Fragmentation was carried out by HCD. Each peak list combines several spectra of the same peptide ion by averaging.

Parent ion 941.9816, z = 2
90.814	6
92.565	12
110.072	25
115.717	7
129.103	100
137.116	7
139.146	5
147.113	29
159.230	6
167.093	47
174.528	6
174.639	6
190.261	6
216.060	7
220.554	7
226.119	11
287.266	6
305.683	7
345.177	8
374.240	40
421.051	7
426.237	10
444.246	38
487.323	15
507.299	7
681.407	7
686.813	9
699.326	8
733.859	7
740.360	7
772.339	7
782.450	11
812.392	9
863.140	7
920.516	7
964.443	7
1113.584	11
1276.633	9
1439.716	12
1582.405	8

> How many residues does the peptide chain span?
16 amino acid residues.

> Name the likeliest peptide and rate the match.
TDKVYYH(cam)HTGHIGGIK, strong; alternatively TDKVYYHH(cam)TGHIGGIK, very weak
Positional isomers that this scan does not fully resolve.

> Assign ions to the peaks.
y1-H2O = 129.103, y4 = 374.240, b4 = 444.246, y1 = 147.113, H immonium = 110.072, y5 = 487.323, y12 = 1439.716, y8 = 782.450, y10 = 1113.584, b4-H2O = 426.237, y11 = 1276.633, b14^2 = 812.392, b3 = 345.177, b7 = 964.443, y7 = 681.407

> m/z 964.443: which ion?
The peak at m/z 964.443 comes from b7, that is, the first 7 residues (TDKVYYH), charge 1+.

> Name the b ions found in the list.
b3, b4, b7 and b14.